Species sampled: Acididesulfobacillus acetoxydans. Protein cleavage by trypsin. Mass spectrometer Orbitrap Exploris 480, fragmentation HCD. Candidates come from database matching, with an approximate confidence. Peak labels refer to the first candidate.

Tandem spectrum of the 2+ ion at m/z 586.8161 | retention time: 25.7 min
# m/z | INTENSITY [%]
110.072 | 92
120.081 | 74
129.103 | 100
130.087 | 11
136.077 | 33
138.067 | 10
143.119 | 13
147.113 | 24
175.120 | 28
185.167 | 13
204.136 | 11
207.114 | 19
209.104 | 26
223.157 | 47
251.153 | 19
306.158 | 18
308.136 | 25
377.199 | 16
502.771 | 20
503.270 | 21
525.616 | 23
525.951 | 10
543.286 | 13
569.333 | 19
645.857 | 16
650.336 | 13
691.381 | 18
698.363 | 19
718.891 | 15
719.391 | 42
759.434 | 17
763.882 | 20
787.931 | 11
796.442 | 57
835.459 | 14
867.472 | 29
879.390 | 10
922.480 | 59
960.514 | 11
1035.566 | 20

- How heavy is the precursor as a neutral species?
  By the relation M = (m/z − 1.00728) × 2, M is 1171.618 Da.

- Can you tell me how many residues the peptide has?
  9 residues in total.

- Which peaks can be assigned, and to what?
    110.072 imm(H)
  136.077 imm(Y)
  175.120 y1
  223.157 a2
  251.153 b2
  835.459 y6
  922.480 y7
  1035.566 y8

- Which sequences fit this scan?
  HISLWPYTR
Est. probability: 0.99

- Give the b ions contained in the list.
  b2.

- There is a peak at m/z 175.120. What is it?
  The ion y1 accounts for m/z 175.120: the last residue (R), charge 1+.